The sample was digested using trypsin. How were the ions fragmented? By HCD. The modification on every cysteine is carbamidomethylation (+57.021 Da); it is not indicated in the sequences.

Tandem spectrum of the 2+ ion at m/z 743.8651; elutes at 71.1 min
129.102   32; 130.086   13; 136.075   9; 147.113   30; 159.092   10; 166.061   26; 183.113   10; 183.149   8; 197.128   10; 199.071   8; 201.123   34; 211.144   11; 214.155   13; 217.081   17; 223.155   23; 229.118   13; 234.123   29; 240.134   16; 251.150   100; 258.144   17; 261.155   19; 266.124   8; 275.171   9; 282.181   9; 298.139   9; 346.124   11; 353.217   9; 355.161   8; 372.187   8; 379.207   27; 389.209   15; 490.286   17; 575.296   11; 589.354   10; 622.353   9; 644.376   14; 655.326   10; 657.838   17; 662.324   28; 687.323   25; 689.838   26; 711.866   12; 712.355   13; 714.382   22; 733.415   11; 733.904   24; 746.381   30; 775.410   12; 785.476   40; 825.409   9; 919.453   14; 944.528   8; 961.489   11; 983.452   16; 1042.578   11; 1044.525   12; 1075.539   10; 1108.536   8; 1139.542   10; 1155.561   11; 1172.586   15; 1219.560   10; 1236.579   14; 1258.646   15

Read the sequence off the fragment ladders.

In neutral form, the 2+ precursor at m/z 743.8651 has a mass of 1485.716 Da.

y ions read from the C-terminal end; the starting point is water plus a proton (19.018):
y1 147.113: +128.095 = K
y2 275.171: +128.058 = Q
y3 389.209: +114.038 = N
y4 575.296: +186.087 = W
y5 662.324: +87.028 = S
y6 775.410: +113.086 = L/I
y7 961.489: +186.079 = W
y8 1108.536: +147.047 = M(+15.99)
y9 1236.579: +128.043 = Q
Gap between the last y ion and the whole peptide (MH+): 250.14 = a gap (could be H + L/I, in either order)

Stepping through the b ions from the N-terminus, beginning from a proton (1.007):
b2 251.150: +250.143 = a gap (could be H + L/I, in either order)
b3 379.207: +128.057 = Q
b? 825.409: +446.202 = a gap (residues unknown)

What the steps support is [gap 250.143]QM[Oxidation]WLSWNQK; they leave the rest open. Read L as L or I.

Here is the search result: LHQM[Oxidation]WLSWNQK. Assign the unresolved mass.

LH accounts for the 250.143 gap (calc. 250.143).
Total: 1485.719 Da calculated, 1485.716 Da from the precursor.

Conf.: 99%
Ions assigned:
147.11	y1
275.17	y2
389.21	y3
575.30	y4
662.32	y5
775.41	y6
961.49	y7
1108.54	y8
1236.58	y9
687.32	y10^2
251.15	b2
379.21	b3
825.41	b6
129.10	y1-H2O
130.09	y1-NH3
258.14	y2-NH3
372.19	y3-NH3
1044.53	y8-CH4SO
1172.59	y9-CH4SO
1219.56	y9-NH3
655.33	y10-CH4SO^2
223.16	a2
711.87	precursor-CH4SO^2
159.09	Imm-W